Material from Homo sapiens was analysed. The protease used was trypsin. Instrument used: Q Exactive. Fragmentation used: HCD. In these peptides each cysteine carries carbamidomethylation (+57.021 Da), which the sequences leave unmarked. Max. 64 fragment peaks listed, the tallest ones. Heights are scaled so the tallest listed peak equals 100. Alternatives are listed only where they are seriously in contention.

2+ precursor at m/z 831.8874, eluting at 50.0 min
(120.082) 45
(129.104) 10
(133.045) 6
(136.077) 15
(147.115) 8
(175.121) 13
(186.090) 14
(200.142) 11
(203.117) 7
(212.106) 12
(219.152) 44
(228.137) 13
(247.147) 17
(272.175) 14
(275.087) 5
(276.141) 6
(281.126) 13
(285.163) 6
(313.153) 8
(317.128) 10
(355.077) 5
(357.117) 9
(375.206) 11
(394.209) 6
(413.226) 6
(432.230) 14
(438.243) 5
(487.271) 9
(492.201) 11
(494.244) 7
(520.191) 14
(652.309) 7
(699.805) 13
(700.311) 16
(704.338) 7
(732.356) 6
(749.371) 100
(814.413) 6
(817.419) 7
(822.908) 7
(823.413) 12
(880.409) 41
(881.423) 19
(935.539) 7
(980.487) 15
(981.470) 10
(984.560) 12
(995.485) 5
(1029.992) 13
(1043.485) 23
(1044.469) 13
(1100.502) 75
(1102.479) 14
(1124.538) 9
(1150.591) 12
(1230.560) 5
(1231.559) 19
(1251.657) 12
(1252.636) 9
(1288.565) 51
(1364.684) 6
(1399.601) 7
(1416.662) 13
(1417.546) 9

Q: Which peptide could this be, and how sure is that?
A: FVQGMGYMPSASMTR
How sure: 99%

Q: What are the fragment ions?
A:
- y1, 175.121
- y4, 494.244
- y6, 652.309
- y7, 749.371
- y8, 880.409
- y9, 1043.485
- y10, 1100.502
- y12, 1288.565
- b2, 247.147
- b3, 375.206
- b4, 432.230
- y13-NH3, 1399.601
- y13-H2O²⁺, 699.805
- y13-NH3²⁺, 700.311
- a2, 219.152
- int(QG), 186.090
- int(VQ-CO), 200.142
- int(VQ), 228.137
- imm. F, 120.082
- imm. Y, 136.077

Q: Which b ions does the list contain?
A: b2, b3 and b4.